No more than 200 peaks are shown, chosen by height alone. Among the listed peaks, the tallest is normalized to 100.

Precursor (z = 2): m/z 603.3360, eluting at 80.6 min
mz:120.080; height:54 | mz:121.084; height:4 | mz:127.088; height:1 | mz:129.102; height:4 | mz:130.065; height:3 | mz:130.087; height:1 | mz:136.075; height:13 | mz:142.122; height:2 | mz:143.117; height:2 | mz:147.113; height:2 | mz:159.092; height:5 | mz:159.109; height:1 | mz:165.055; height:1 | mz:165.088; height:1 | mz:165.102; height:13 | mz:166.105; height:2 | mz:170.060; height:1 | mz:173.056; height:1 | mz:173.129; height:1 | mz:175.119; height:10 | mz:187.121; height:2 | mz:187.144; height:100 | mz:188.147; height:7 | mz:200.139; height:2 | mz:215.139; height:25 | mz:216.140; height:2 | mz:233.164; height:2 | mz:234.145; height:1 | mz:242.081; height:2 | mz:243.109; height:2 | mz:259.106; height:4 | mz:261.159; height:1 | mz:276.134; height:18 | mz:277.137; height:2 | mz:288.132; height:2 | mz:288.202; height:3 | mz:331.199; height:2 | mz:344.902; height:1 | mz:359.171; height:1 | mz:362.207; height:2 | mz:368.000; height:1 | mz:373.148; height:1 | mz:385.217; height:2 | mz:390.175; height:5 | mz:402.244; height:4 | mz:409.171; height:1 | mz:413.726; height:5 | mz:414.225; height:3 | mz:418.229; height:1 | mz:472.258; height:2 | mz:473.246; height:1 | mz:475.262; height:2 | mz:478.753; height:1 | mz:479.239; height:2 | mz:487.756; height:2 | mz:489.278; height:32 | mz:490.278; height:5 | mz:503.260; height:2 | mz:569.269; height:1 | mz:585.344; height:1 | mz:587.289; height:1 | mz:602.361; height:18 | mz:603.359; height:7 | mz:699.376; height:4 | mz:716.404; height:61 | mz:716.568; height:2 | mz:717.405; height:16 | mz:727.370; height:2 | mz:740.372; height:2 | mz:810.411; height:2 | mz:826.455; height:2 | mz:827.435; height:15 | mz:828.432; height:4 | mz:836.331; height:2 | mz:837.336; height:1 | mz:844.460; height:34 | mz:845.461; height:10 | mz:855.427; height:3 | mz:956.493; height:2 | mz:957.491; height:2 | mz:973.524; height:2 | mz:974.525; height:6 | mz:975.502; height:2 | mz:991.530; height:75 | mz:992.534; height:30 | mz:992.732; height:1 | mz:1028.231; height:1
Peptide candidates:
1. TIFQNISNLR (near certain)
Modified residues: none
Formula: C53H88N16O16
Calculated mass: 1204.6564 Da
Precursor error: +0.9 ppm
Matched intensity: 80%
From protein: Bridging integrator 2 (BIN2, Q9UBW5)
Location: 208-217
Protein's organism: Homo sapiens
Precursor neutral mass: 1204.657 Da
Specificity: one end was not made by the enzyme
Order taken from the database: T1-I2, N5-I6
Labelled peaks: immonium F 120.080, immonium F M+1 121.084, y1+ 175.119, a2+ 187.144, a2+ M+1 188.147, b2+ 215.139, b2+ M+1 216.140, int(IF-CO) 233.164, int(QN) 243.109, int(IF) 261.159, int(FQ) 276.134, int(FQ) M+1 277.137, y2+ 288.202, b3+ 362.207, y3-NH3+ 385.217, int(FQN) 390.175, y3+ 402.244, y7-H2O++ 413.726, y7-H2O++ M+1 414.225, b4-H2O+ 472.258, y8-NH3++ 487.756, y4+ 489.278, y4+ M+1 490.278, int(IFQN) 503.260, b6-H2O+ 699.376, y6+ 716.404, y6+ M+1 717.405, y7-H2O+ 826.455, y7-NH3+ 827.435, y7-NH3+ M+1 828.432, y7+ 844.460, y7+ M+1 845.461, y8-H2O+ 973.524, y8+ 991.530, y8+ M+1 992.534

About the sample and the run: Derived from Homo sapiens. Conditions of this sample: material: L-PRF conditioned medium; extract: conditioned medium, 3 kDa ultrafiltration. The peptides come from proteins digested with trypsin. Mass spectrometer LTQ Orbitrap Elite, fragmentation HCD.